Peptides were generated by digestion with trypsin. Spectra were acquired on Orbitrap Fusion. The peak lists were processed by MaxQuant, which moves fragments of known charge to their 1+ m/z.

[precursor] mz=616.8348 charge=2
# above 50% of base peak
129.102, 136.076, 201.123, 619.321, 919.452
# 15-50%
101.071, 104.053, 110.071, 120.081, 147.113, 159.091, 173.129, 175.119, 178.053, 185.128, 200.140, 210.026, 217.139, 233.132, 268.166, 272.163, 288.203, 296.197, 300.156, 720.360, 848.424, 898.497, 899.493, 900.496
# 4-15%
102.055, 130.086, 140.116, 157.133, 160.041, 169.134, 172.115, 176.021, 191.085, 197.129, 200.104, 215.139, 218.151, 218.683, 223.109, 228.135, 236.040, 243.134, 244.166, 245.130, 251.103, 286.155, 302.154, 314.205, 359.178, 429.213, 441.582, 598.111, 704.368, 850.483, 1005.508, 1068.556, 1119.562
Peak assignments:
y1 +R: 175.119
y5: 619.321
y6 +T: 720.360
y7 +Q: 848.424
y8 +A: 919.452
y10 +SL: 1119.562
b2 +LS: 201.123
b3 +L: 314.205
b3-H2O: 296.197
a2: 173.129
immonium Q: 101.071
immonium E: 102.055
immonium F: 120.081
Call: LSLAQTPEAFR, very strong
Chemical formula: C55H89N15O17 | Error: -0.8 ppm | Intensity explained: 36% | Neutral mass: 1231.655 Da | Order not fixed by the main ion series: P7-F10